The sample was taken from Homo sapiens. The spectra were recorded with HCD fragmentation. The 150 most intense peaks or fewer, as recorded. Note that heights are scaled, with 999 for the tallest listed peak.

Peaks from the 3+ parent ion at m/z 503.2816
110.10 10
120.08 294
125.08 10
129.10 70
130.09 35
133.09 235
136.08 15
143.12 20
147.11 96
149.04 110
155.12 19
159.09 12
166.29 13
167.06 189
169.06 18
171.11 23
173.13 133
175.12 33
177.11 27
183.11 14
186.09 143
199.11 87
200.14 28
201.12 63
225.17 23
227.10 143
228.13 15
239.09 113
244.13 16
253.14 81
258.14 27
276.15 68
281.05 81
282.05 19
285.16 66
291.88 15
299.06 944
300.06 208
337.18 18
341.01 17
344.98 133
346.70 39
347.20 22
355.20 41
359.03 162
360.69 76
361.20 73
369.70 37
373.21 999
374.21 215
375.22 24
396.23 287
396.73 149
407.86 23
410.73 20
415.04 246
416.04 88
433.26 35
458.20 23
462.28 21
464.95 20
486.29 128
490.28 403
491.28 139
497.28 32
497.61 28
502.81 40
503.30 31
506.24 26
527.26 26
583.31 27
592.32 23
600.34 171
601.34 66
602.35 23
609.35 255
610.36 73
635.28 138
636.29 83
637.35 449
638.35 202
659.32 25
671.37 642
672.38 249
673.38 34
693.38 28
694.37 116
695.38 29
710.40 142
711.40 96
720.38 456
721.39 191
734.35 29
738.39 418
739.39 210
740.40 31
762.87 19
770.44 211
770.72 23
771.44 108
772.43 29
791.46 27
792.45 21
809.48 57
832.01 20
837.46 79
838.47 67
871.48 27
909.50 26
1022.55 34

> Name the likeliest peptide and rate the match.
RLYGFTVANIPEK
Conf.: high, 99%

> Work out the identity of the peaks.
Imm-F (120.08), y1-H2O (129.10), y1-NH3 (130.09), Imm-Y (136.08), int(VA-CO) (143.12), y1 (147.11), int(VA) (171.11), int(TV-CO) (173.13), int(TV-H2O) (183.11), int(AN) (186.09), int(PE-CO) (199.11), int(NI-CO) (200.14), int(TV) (201.12), int(PE) (227.10), int(NI) (228.13), y2-H2O (258.14), y2 (276.15), int(VAN) (285.16), y3-H2O (355.20), b6-H2O²⁺ (360.69), b6²⁺ (369.70), y3 (373.21), y3 iso1 (374.21), y3 iso2 (375.22), b3 (433.26), a4 (462.28), y4 (486.29), b4 (490.28), b4 iso1 (491.28), prec-H2O³⁺ (497.28), prec-H2O³⁺ iso1 (497.61), y5-NH3 (583.31), y5 (600.34), y5 iso1 (601.34), a5 (609.35), a5 iso1 (610.36), b5 (637.35), b5 iso1 (638.35), y6 (671.37), y6 iso1 (672.38), y6 iso2 (673.38), a6 (710.40), a6 iso1 (711.40), b6-H2O (720.38), b6-H2O iso1 (721.39), b6 (738.39), b6 iso1 (739.39), b6 iso2 (740.40), y7 (770.44), y7 iso1 (771.44), b7 (837.46), b7 iso1 (838.47), y8 (871.48)

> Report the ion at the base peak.
m/z 373.21 is y3: the last 3 residues (PEK), charge 1+.

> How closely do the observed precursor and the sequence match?
The calculated m/z comes out at 503.2804, for an error of +2.3 ppm.

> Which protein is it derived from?
Speriolin-like protein (SPATC1L, Q9H0A9), residues 217 to 229.

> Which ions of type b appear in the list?
b3, b4, b5, b6 and b7.